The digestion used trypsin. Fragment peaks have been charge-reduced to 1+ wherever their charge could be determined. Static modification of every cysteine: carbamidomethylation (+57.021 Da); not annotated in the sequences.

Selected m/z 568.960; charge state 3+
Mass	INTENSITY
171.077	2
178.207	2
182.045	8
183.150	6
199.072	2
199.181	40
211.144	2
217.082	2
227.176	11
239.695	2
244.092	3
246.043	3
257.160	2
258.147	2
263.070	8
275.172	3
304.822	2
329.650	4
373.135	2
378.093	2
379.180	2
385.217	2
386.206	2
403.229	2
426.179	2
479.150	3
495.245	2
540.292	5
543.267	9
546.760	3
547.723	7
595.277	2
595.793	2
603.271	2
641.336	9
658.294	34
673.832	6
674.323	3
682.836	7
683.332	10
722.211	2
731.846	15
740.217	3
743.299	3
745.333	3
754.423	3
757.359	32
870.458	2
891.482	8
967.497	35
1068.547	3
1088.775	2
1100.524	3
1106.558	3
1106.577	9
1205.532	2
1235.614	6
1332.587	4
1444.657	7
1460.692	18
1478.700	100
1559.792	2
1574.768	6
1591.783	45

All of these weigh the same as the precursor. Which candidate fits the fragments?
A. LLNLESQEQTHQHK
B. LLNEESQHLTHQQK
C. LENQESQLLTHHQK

LLNEESQHLTHQQK, listed as B. b and y ions with a match: 4 for A, 12 for B and 2 for C.

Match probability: 99%
Peak annotations:
275.17: y2+
403.23: y3+
540.29: y4+
641.34: y5+
754.42: y6+
891.48: y7+
1106.58: y9+
1235.61: y10+
682.84: y11++
1478.70: y12+
1591.78: y13+
227.18: b2+
257.16: y2-H2O+
258.15: y2-NH3+
385.22: y3-H2O+
386.21: y3-NH3+
673.83: y11-H2O++
674.32: y11-NH3++
1460.69: y12-H2O+
1574.77: y13-NH3+
199.18: a2+
199.07: internal ES-H2O
217.08: internal ES
244.09: internal NE
373.14: internal NEE
683.33: y11++ 13C